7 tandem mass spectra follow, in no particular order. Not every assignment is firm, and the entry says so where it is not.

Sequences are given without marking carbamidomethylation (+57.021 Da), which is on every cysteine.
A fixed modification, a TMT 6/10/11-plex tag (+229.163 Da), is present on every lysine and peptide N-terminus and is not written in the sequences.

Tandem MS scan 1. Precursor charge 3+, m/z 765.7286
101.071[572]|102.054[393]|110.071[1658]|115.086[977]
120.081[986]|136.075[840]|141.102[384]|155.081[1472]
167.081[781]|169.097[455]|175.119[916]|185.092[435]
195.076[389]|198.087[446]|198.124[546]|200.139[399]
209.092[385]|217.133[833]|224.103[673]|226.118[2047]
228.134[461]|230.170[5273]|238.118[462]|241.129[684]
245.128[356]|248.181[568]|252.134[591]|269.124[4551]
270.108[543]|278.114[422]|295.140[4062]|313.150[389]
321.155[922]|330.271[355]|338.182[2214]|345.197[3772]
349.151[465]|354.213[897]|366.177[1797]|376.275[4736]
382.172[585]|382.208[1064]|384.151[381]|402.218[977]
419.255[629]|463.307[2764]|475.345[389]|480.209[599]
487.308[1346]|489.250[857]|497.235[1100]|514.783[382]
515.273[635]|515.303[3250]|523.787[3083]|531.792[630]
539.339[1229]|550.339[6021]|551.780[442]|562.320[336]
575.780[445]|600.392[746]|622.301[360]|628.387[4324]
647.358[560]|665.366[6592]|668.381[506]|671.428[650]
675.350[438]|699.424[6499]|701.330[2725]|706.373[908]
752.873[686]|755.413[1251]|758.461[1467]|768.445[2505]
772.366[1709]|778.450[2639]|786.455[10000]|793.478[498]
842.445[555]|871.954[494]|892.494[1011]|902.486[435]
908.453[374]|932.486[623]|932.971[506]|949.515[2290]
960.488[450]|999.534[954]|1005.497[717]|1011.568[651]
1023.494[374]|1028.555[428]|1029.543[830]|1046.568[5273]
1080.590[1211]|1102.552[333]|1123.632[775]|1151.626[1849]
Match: N[Deamidated]GILAS[Phospho]PQSAPGNLDSSK, high, 90%
PTMs: deamidation on N1 and phosphorylation on S6 | Calculated monoisotopic mass: 2294.1561 Da | Backbone bonds with an ion: 13 of 17 | Order taken from the database: S6-A10
Interpreted peaks: 665.366 (y(4)), 699.424 (b(5)), 550.339 (y(3)), 230.170 (whole tag), 1046.568 (y(8)), 376.275 (y(1)), 269.124 (int(PGN)), 628.387 (b(4)), 295.140 (int(PQS-H2O)), 345.197 (b(1)), 515.303 (b(3)), 523.787 (y(8)(2+)), 463.307 (y(2)), 778.450 (y(5)), 768.445 (b(6)-H3PO4), 949.515 (y(7)), 226.118 (int(PQ)), 1151.626 (b(10)-H3PO4), 155.081 (int(PG)), 487.308 (a(3)), 1080.590 (b(9)-H3PO4), 497.235 (int(PGNLD)), 382.208 (int(PGNL)), 892.494 (y(6)), 402.218 (b(2)), 706.373 (y(12)-H2O(2+)), 1029.543 (y(8)-NH3), 600.392 (a(4)), 671.428 (a(5)), 515.273 (y(8)-NH3(2+)), 932.486 (y(7)-NH3), 101.071 (imm. Q), 647.358 (y(4)-H2O), 198.124 (int(PQ-CO)), 228.134 (int(NL)), 169.097 (int(AP)), 1028.555 (y(8)-H2O), 200.139 (int(NL-CO)), 313.150 (int(PQS)), 141.102 (int(AP-CO)), 514.783 (y(8)-H2O(2+))

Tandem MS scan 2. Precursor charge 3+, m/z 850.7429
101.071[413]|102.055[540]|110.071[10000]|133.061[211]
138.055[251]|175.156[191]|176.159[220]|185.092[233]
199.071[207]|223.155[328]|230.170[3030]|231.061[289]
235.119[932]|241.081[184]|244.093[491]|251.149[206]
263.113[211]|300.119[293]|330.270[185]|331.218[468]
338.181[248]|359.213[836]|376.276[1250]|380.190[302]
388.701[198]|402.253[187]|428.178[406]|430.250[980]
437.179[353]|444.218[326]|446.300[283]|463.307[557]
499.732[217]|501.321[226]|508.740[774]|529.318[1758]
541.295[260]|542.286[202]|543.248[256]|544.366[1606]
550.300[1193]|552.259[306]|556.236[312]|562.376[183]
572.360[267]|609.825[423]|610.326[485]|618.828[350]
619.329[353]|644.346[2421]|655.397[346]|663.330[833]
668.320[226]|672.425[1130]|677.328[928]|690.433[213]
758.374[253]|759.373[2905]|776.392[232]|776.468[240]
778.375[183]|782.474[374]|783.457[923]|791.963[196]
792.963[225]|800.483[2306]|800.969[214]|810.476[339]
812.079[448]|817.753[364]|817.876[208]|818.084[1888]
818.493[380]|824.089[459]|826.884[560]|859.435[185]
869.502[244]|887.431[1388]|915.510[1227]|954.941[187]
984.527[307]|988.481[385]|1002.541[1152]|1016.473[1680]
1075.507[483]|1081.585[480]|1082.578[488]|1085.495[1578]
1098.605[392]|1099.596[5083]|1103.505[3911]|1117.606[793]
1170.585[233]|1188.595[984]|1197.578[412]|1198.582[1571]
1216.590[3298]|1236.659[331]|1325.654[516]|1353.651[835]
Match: EAVDDQESLHPS[Phospho]N[Deamidated]QQVSK, high, 90%
PTMs: phosphorylation on S12 and deamidation on N13 | Calculated monoisotopic mass: 2549.2052 Da | Backbone bonds with an ion: 15 of 17 | Taxon: Rattus norvegicus | Order taken from the database: P11-N13
Interpreted peaks: 110.071 (imm. H), 1099.596 (y(8)-H3PO4), 1103.505 (b(8)), 1216.590 (b(9)), 230.170 (whole tag), 759.373 (b(5)), 644.346 (b(4)), 800.483 (y(5)-H2O), 818.084 (p-H3PO4(3+)), 529.318 (b(3)), 1016.473 (b(7)), 544.366 (y(3)-H2O), 1085.495 (b(8)-H2O), 1198.582 (b(9)-H2O), 887.431 (b(6)), 376.276 (y(1)), 915.510 (y(6)-H2O), 550.300 (y(8)-H3PO4(2+)), 1002.541 (y(7)-H3PO4), 672.425 (y(4)-H2O), 1188.595 (a(9)), 430.250 (b(2)), 235.119 (int(HP)), 677.328 (b(10)(2+)), 359.213 (b(1)), 1353.651 (b(10)), 463.307 (y(2)), 102.055 (imm. E), 1325.654 (a(10)), 244.093 (int(DQ)), 1075.507 (a(8)), 331.218 (a(1)), 101.071 (imm. Q), 1197.578 (y(8)), 988.481 (a(7)), 818.493 (y(5)), 619.329 (y(9)-H3PO4(2+) isotope), 618.828 (y(9)-H3PO4(2+)), 1236.659 (y(9)-H3PO4), 223.155 (y(2)-H2O(2+)), 231.061 (int(DD)), 338.181 (int(SLH)), 668.320 (b(10)-H2O(2+)), 501.321 (a(3)), 690.433 (y(4)), 817.876 (b(13)-H3PO4(2+)), 251.149 (int(LH)), 402.253 (a(2)), 859.435 (a(6)), 562.376 (y(3))

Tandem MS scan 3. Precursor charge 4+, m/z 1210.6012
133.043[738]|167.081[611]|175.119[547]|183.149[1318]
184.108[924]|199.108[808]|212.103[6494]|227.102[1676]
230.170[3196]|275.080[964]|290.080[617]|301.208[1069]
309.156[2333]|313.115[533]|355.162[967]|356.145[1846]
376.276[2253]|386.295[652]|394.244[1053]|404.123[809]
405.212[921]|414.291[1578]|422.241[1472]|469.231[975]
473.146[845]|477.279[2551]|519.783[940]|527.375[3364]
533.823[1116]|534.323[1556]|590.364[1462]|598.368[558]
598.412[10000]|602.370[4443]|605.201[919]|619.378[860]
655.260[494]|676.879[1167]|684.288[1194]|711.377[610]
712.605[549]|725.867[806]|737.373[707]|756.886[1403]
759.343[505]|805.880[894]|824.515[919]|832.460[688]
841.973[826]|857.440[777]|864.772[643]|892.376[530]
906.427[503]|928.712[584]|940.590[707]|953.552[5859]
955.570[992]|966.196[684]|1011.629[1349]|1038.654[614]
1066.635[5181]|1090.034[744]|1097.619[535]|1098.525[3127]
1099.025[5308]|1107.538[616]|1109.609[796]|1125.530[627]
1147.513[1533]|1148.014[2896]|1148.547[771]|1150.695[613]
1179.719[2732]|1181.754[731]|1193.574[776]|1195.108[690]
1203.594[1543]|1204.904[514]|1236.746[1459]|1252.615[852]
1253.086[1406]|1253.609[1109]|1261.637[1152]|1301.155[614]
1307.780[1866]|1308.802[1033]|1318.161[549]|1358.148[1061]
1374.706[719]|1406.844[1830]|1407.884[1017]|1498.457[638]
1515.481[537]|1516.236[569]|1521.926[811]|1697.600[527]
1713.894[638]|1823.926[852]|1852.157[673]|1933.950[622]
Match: ALLAPEELIGAVNCENSLPNPLPEQEAECPEDARLS[Phospho]PEK with an M+1 precursor, moderate, 70%; else ALLAPEELIGAVNCEN[Deamidated]SLPNPLPEQEAECPEDARLS[Phospho]PEK, very low, 10%; else ALLAPEELIGAVNCENSLPN[Deamidated]PLPEQEAECPEDARLS[Phospho]PEK, very low, 10%; else ALLAPEELIGAVN[Deamidated]CENSLPNPLPEQEAECPEDARLS[Phospho]PEK, very low, 5%
Taxon: Rattus norvegicus
Interpreted peaks, assuming the first: 598.412 (b(4)), 212.103 (int(PN)), 953.552 (b(7)), 1099.025 (y(17)-H3PO4(2+) isotope), 1066.635 (b(8)), 602.370 (y(3)), 527.375 (b(3)), 230.170 (whole tag), 1098.525 (y(17)-H3PO4(2+)), 1148.014 (y(17)(2+) isotope), 1179.719 (b(9)), 309.156 (int(PNP)), 376.276 (y(1)), 1307.780 (b(11)), 356.145 (int(PEE)), 1406.844 (b(12)), 227.102 (int(PE)), 414.291 (b(2)), 1203.594 (y(19)-H3PO4(2+)), 1147.513 (y(17)(2+)), 422.241 (int(LPNP)), 1236.746 (b(10)), 756.886 (y(11)-H3PO4(2+)), 1011.629 (y(7)-H3PO4), 684.288 (int(PEQEAE)), 676.879 (y(10)-H3PO4(2+)), 301.208 (b(1)), 1358.148 (y(21)(2+)), 469.231 (int(PEEL)), 355.162 (int(PEQ)), 275.080 (int(NC)), 519.783 (y(6)(2+)), 184.108 (int(PN-CO)), 824.515 (b(6)), 805.880 (y(11)(2+)), 404.123 (int(NCE)), 199.108 (int(PE-CO)), 725.867 (y(10)(2+)), 1109.609 (y(7)), 133.043 (imm. C(cam)), 940.590 (y(6)-H3PO4), 386.295 (a(2)), 290.080 (int(CE))

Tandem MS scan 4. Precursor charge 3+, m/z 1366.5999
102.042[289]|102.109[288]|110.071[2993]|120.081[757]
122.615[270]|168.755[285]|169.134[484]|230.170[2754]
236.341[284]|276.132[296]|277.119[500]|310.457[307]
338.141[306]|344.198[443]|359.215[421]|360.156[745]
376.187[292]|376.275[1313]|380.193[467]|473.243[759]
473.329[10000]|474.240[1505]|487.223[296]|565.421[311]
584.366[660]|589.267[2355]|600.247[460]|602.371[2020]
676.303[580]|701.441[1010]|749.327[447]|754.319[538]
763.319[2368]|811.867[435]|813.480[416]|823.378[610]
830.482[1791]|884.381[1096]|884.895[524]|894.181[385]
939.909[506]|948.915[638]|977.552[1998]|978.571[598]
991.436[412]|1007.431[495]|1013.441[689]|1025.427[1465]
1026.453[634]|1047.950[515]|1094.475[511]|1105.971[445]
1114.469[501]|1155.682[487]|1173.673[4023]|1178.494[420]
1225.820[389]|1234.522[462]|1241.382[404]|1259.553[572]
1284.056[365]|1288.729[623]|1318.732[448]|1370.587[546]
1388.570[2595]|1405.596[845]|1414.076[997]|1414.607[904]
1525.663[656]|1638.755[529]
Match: EDDSFSDSFEHLEEES[Phospho]N[Deamidated]GSGGPFDPVFEVEPK, moderate, 70%; else EDDSFSDSFEHLEEES[Phospho]NGSGGPFDPVFEVEPK with an M+1 precursor, very low, 10%; else EDDSFSDSFEHLEEESNGS[Phospho]GGPFDPVFEVEPK with an M+1 precursor, very low, 5%
Taxon: Rattus norvegicus
Interpreted peaks, assuming the first: 473.329 (y(2)), 1173.673 (y(8)), 110.071 (imm. H), 230.170 (whole tag), 1388.570 (b(10)), 763.319 (b(11)(2+)), 589.267 (b(3)), 602.371 (y(3)), 977.552 (y(6)), 830.482 (y(5)), 474.240 (b(2)), 1025.427 (b(7)), 376.275 (y(1)), 884.381 (b(13)(2+)), 701.441 (y(4)), 1414.076 (b(24)-H3PO4(2+)), 473.243 (int(PVFE)), 120.081 (imm. F), 360.156 (int(PFD)), 584.366 (y(3)-H2O), 676.303 (b(4)), 754.319 (b(11)-H2O(2+)), 277.119 (int(FE)), 380.193 (int(EHL)), 344.198 (int(PVF)), 359.215 (b(1)), 376.187 (int(VFE))

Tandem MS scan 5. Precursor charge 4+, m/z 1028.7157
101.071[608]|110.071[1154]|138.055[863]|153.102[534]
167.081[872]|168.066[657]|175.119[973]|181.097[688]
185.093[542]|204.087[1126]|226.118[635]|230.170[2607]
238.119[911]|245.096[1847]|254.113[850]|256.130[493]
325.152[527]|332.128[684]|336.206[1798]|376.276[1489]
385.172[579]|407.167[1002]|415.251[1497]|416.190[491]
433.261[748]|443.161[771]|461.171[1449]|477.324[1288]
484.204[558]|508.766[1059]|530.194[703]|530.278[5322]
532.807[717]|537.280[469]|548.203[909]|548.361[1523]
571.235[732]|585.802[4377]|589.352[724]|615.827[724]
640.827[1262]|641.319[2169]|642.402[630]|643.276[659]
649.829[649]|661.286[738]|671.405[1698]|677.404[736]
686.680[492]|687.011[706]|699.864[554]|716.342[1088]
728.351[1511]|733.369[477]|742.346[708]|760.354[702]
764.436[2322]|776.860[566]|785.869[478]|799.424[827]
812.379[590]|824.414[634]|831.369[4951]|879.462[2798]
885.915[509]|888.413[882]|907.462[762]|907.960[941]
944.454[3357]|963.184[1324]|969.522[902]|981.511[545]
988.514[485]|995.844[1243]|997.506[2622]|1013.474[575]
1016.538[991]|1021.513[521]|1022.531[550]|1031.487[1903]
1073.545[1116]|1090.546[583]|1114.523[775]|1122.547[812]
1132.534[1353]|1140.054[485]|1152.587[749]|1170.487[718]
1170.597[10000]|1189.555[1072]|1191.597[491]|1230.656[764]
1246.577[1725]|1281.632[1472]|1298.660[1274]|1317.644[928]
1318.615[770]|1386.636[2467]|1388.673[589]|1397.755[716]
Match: GQN[Deamidated]GEDLS[Phospho]TGGASPSAEGEPM[Oxidation]SESLVQPGHDSEATK, high, 90%
PTMs: deamidation on N3, phosphorylation on S8 and oxidation on M21 | Calculated monoisotopic mass: 4110.8255 Da | Backbone bonds with an ion: 19 of 35 | Taxon: Rattus norvegicus | Order taken from the database: G1-Q2, G4-E5, S8-E17, G18-E19, P20-M21, S22-E23, S24-V26
Interpreted peaks: 1170.597 (y(9)), 530.278 (b(3)), 831.369 (b(6)), 585.802 (y(9)(2+)), 944.454 (b(7)), 879.462 (y(6)), 230.170 (whole tag), 1386.636 (b(13)-H3PO4), 764.436 (y(5)), 641.319 (y(10)-NH3(2+)), 245.096 (int(PM[Oxidation])), 548.361 (y(3)), 415.251 (b(2)), 376.276 (y(1)), 1281.632 (y(10)-NH3), 461.171 (int(EPM[Oxidation]S)), 477.324 (y(2)), 1298.660 (y(10)), 640.827 (y(10)-H2O(2+)), 110.071 (imm. H), 1073.545 (y(8)), 716.342 (b(5)), 508.766 (y(7)(2+)), 407.167 (int(PGHD)), 907.960 (y(15)(2+) isotope), 238.119 (int(ASP-H2O)), 548.203 (int(PM[Oxidation]SES)), 167.081 (int(SP-H2O)), 799.424 (y(13)(2+)), 1122.547 (y(19)(2+)), 1114.523 (b(9)-H3PO4), 907.462 (y(15)(2+)), 1152.587 (y(9)-H2O), 661.286 (int(PM[Oxidation]SESL)), 677.404 (y(4)), 571.235 (int(PSAEGE)), 687.011 (y(17)(3+) isotope), 332.128 (int(PM[Oxidation]S)), 649.829 (y(10)(2+)), 226.118 (int(QP)), 101.071 (imm. Q), 1090.546 (y(19)-CH4SO(2+)), 385.172 (int(PSAE)), 1013.474 (b(8)-H3PO4), 185.093 (int(SP)), 256.130 (int(ASP)), 686.680 (y(17)(3+)), 537.280 (y(8)(2+))

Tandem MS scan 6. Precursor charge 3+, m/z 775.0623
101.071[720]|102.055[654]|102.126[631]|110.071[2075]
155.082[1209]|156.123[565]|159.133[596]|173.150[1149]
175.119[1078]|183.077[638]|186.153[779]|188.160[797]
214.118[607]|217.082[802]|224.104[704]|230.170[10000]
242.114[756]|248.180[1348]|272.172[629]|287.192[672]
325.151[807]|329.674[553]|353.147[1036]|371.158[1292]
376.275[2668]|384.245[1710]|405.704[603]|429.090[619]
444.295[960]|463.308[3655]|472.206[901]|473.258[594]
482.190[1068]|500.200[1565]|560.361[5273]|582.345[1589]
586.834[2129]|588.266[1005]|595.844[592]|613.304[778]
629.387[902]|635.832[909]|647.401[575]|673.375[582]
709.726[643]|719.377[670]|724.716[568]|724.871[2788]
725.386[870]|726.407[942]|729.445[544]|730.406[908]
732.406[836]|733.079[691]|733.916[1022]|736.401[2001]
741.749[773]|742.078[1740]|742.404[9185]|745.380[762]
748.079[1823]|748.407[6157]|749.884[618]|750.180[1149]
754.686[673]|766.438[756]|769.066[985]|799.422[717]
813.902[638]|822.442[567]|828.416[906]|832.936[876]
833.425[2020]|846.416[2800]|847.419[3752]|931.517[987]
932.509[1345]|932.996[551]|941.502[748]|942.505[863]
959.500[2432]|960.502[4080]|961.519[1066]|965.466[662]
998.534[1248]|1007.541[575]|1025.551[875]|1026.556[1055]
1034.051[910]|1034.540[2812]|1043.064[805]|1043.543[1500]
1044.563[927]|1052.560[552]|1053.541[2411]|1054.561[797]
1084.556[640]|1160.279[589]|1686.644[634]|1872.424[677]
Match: PGPTPSATN[Deamidated]VGS[Phospho]SGRSPSK, moderate, 70%; else PGPTPSATNVGSSGRS[Phospho]PSK with an M+1 precursor, very low, 10%
Interpreted peaks, assuming the first: 230.170 (whole tag), 742.404 (p-H3PO4(3+)), 560.361 (y(3)), 463.308 (y(2)), 376.275 (y(1)), 1053.541 (b(9)), 586.834 (y(10)-H3PO4(2+)), 833.425 (b(16)-H3PO4(2+)), 384.245 (b(2)), 582.345 (b(4)), 1026.556 (a(9) isotope), 629.387 (y(4)-H2O), 472.206 (int(PSATN[Deamidated])), 1025.551 (a(9)), 766.438 (b(6)), 272.172 (y(3)-NH3(2+))

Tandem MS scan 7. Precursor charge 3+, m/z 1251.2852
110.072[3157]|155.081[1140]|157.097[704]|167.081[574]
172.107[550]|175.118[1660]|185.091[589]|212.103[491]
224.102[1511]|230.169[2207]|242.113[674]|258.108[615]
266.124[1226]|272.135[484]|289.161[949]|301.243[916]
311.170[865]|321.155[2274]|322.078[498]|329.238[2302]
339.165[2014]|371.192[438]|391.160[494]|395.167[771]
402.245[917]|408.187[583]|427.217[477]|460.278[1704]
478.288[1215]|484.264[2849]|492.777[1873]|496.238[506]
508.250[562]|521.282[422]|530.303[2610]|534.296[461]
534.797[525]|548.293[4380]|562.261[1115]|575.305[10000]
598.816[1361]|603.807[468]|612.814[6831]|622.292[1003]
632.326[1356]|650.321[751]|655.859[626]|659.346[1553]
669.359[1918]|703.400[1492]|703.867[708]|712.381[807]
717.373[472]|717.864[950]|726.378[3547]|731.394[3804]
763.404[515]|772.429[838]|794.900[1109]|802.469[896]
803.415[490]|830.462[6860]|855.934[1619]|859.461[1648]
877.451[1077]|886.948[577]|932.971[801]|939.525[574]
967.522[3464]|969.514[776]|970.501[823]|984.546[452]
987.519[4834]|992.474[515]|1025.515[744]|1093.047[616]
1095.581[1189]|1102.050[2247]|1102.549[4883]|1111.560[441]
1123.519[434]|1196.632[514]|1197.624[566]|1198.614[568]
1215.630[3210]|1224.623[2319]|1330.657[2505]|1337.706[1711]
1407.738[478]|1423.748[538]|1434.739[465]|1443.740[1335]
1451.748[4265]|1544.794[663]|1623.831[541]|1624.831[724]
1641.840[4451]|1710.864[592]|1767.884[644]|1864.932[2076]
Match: VMN[Deamidated]GVVHQELNPGPS[Phospho]PGSPTLDIDQSIEQLNR, high, 90%
PTMs: deamidation on N3 and phosphorylation on S15 | Calculated monoisotopic mass: 3750.8127 Da | Backbone bonds with an ion: 26 of 31 | Order taken from the database: P12-G13, P14-S18
Interpreted peaks: 575.305 (b(3)), 830.462 (b(6)), 612.814 (b(9)(2+)), 1102.549 (y(9)), 987.519 (y(8)), 1641.840 (y(14)), 548.293 (b(8)(2+)), 1451.748 (b(11)), 731.394 (b(5)), 726.378 (b(11)(2+)), 967.522 (b(7)), 1215.630 (y(10)), 110.072 (imm. H), 484.264 (b(7)(2+)), 530.303 (y(4)), 1330.657 (y(11)), 1224.623 (b(9)), 329.238 (b(1)), 1102.050 (y(21)-H3PO4(2+)), 230.169 (whole tag), 1864.932 (y(17)-H2O), 339.165 (int(PGSP)), 669.359 (b(10)(2+)), 1337.706 (b(10)), 460.278 (b(2)), 175.118 (y(1)), 859.461 (y(7)), 855.934 (y(15)-H2O(2+)), 659.346 (y(5)), 224.102 (int(PGS-H2O)), 703.400 (a(5)), 632.326 (b(4)), 1443.740 (y(12)), 266.124 (int(HQ)), 1095.581 (b(8)), 155.081 (int(PG)), 794.900 (b(13)-NH3(2+)), 717.864 (b(11)-NH3(2+)), 289.161 (y(2)), 402.245 (y(3)), 301.243 (a(1)), 802.469 (a(6)), 772.429 (y(6)), 970.501 (y(8)-NH3), 932.971 (y(17)-H2O(2+)), 969.514 (y(8)-H2O), 395.167 (int(HQE)), 1624.831 (y(14)-H2O isotope), 157.097 (int(GV)), 242.113 (int(PGS)), 1544.794 (y(13)), 1767.884 (y(16)-H2O), 258.108 (int(QE)), 1710.864 (y(15)-H2O), 185.091 (int(SP)), 939.525 (a(7)), 167.081 (int(SP-H2O)), 1198.614 (y(10)-NH3), 1197.624 (y(10)-H2O), 508.250 (int(HQEL)), 1623.831 (y(14)-H2O), 1423.748 (a(11)), 1196.632 (a(9)), 322.078 (int(GPS[Phospho])), 212.103 (int(NP)), 803.415 (b(13)(2+)), 272.135 (y(2)-NH3), 427.217 (int(PTLD)), 717.373 (b(11)-H2O(2+)), 603.807 (b(9)-H2O(2+)), 371.192 (int(QEL))

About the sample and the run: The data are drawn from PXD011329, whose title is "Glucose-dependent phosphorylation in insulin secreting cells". The sample was sourced from Rattus norvegicus. Protease used: trypsin. Instrument: LTQ Orbitrap Elite.